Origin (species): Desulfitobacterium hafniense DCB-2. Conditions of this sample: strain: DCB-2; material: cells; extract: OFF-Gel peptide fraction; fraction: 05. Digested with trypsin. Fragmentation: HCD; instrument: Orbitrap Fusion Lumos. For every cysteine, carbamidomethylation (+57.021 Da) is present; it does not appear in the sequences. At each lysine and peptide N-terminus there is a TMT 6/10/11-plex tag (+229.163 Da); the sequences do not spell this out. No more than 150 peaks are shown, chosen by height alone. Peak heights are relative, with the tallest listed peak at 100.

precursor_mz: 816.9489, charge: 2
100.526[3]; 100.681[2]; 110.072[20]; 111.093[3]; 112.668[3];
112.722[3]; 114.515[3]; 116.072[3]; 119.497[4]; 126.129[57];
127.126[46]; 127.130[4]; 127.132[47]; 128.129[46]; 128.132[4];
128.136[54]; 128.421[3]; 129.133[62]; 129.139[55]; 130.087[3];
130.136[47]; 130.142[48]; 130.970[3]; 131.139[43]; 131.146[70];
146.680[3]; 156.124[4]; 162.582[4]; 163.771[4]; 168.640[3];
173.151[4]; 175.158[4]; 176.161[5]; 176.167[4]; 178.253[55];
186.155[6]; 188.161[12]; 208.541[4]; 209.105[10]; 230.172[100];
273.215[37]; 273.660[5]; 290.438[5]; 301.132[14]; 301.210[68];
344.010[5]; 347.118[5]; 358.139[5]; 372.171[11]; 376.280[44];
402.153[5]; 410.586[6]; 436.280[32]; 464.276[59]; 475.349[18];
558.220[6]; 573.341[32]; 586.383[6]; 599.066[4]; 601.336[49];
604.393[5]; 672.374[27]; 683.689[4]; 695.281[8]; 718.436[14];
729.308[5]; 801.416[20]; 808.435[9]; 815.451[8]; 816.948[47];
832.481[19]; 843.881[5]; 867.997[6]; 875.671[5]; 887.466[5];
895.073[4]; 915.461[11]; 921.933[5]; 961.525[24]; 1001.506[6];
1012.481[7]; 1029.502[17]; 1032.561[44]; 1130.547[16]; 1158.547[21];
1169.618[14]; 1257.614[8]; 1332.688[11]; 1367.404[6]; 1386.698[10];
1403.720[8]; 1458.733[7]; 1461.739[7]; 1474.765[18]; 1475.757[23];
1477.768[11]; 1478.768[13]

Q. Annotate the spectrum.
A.
ion	m/z
y1+	376.280
y2+	475.349
y3+	604.393
y4+	718.436
y5+	832.481
y6+	961.525
y7+	1032.561
y8+	1169.618
y9+	1332.688
b1+	301.210
b2+	464.276
b3+	601.336
b4+	672.374
b5+	801.416
b6+	915.461
b7+	1029.502
b8+	1158.547
b9+	1257.614
y3-H2O+	586.383
b7-NH3+	1012.481
a1+	273.215
a2+	436.280
a3+	573.341
a6+	887.466
a7+	1001.506
a8+	1130.547
p-NH3++	808.435
p++	816.948
internal HA	209.105
internal YH	301.132
internal ENN	358.139
internal YHA	372.171
immonium H	110.072
intact tag	230.172
tag reporter	126.129
tag reporter	127.126
tag reporter	127.130
tag reporter	127.132
tag reporter	128.129
tag reporter	128.132
tag reporter	128.136
tag reporter	129.133
tag reporter	129.139
tag reporter	130.136
tag reporter	130.142
tag reporter	131.139
tag reporter	131.146

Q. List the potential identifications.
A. AYHAENNEVK (prob. 99%)

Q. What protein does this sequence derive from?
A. S-adenosyl-L-methionine-dependent methyltransferase (Dhaf_1131, B8FZW7), residues 16 to 25.